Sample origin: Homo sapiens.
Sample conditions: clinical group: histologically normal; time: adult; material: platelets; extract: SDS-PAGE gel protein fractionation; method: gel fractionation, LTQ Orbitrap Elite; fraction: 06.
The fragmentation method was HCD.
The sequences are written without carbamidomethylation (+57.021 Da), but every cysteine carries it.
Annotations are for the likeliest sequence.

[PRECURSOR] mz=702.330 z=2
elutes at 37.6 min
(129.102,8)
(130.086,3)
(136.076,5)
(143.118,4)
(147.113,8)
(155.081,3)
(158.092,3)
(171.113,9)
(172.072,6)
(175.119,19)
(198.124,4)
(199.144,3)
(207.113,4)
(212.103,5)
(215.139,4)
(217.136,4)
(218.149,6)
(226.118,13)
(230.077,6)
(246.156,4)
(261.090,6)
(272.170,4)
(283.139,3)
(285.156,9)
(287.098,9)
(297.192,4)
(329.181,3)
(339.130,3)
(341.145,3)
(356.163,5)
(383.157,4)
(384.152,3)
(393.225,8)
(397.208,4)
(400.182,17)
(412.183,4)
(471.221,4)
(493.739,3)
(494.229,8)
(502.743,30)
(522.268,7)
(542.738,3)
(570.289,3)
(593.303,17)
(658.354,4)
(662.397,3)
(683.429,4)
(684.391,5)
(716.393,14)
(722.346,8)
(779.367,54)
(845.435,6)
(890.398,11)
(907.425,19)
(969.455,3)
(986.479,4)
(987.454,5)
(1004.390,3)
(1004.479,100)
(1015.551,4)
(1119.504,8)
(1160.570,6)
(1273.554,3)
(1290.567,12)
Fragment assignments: y1 = 175.12, y2 = 246.16, y3 = 393.23, y4 = 522.27, y5 = 593.30, y6 = 722.35, y7 = 779.37, y8 = 907.43, y9 = 1004.48, y9++ = 502.74, y10 = 1119.50, y12 = 1290.57, b2 = 171.11, b3 = 285.16, b4 = 400.18, y1-NH3 = 158.09, y8-NH3 = 890.40, y9-NH3 = 987.45, y9-H2O++ = 493.74, y9-NH3++ = 494.23, y12-NH3 = 1273.55, b4-NH3 = 383.16, a2 = 143.12, int. GN = 172.07, int. PQ-CO = 198.12, int. PQ = 226.12, int. ND = 230.08, int. PQG = 283.14, int. GND = 287.10, int. DPQ = 341.15, int. GNDP = 384.15, int. PQGE = 412.18
Putative peptide: IGNDPQGEAEFAR
Probability correct: 99%
Modified residues: none | Theoretical neutral mass: 1402.6477 Da | Bonds covered: 12 of 12 | Protein match: Alpha-actinin-1 (ACTN1, P12814) | Residues: 782-794 | Protein's organism: Homo sapiens | Measured neutral mass: 1402.645 Da | Stretches of unproven order: none